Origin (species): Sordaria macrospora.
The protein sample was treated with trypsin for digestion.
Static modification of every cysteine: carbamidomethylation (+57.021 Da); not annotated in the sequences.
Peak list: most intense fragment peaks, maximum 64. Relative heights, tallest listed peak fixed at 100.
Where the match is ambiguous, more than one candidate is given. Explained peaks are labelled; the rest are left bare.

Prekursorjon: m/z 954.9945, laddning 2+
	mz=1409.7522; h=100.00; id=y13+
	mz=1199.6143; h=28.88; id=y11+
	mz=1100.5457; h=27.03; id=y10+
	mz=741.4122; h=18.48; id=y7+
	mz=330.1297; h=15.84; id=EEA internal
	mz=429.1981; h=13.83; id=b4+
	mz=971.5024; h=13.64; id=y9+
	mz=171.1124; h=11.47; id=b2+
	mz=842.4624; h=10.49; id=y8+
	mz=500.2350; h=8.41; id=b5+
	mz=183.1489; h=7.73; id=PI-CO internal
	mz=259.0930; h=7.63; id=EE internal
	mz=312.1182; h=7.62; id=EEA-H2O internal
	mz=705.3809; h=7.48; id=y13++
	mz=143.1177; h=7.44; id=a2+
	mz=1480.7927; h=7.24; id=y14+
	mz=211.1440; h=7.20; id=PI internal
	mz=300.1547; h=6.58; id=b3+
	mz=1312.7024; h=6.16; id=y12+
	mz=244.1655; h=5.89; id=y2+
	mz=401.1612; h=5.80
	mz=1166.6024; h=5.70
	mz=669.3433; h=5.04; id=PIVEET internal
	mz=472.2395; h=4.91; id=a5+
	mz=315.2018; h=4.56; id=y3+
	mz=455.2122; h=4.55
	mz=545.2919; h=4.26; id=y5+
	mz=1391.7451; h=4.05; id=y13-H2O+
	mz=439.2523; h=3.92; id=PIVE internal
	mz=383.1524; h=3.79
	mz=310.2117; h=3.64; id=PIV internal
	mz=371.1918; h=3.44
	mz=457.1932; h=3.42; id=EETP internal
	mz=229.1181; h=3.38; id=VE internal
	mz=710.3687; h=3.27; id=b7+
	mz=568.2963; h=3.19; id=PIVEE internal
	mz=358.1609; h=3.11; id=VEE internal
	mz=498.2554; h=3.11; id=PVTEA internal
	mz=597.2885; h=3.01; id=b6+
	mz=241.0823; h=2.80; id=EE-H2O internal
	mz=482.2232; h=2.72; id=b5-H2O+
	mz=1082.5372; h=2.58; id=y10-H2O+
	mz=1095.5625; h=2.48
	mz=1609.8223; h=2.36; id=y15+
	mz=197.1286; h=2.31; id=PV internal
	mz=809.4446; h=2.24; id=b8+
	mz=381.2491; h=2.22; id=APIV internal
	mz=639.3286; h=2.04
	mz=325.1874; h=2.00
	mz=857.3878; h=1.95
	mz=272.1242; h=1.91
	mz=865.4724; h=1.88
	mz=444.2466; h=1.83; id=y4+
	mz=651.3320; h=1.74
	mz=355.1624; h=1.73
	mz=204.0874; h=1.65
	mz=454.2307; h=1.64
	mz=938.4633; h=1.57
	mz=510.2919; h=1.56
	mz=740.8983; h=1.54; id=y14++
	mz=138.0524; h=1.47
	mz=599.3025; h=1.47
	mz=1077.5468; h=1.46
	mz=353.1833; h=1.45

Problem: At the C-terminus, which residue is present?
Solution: Lysine, i.e. K.

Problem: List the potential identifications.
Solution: AVEEAPIVEETPVTEAPK
Confidence: secure, 99%

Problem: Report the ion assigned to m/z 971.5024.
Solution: The peak at m/z 971.5024 comes from y9+, that is, the last 9 residues (ETPVTEAPK), charge 1+.

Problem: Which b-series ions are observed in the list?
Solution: b2, b3, b4, b5, b6, b7 and b8.

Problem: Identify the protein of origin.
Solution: Uncharacterized protein (SMACR_03978, A0A8S9A0S3), residues 709 to 726.